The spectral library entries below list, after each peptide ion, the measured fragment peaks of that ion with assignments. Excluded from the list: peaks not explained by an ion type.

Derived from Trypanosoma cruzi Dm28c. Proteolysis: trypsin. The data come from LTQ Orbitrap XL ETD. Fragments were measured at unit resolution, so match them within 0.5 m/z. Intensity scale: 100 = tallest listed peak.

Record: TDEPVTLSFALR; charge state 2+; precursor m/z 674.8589
346.12, 28 = b3
502.51, 98 = y9 2+
506.34, 53 = y4
542.27, 36 = b5
567.07, 35 = y10 2+
593.42, 100 = y5
643.28, 50 = b6
706.51, 57 = y6
756.46, 30 = b7
807.51, 74 = y7
808.65, 36 = y7 M+1
1003.73, 97 = y9
1004.61, 73 = y9 M+1
Match probability: 99%

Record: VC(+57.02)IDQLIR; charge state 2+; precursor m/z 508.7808
260.05, 46 = b2
355.14, 45 = b3-H2O
356.18, 9 = b3-H2O M+1
373.20, 24 = b3
401.22, 12 = y3
459.26, 23 = y7 2+
644.44, 44 = y5
645.37, 12 = y5 M+1
757.52, 100 = y6
758.51, 32 = y6 M+1
Match probability: 98%

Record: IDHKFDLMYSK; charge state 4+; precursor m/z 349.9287
136.03, 8 = Imm-Y
229.09, 7 = b2
234.15, 13 = y2
397.36, 100 = y3
398.31, 22 = y3 M+1
435.44, 71 = b7 2+
501.04, 54 = b8 2+
Match probability: 99%

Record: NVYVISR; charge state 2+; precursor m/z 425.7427
186.04, 28 = a2
214.07, 21 = b2
375.24, 12 = y3
377.29, 10 = b3
474.29, 18 = y4
476.33, 5 = b4
637.37, 100 = y5
638.38, 9 = y5 M+1
Match probability: 95%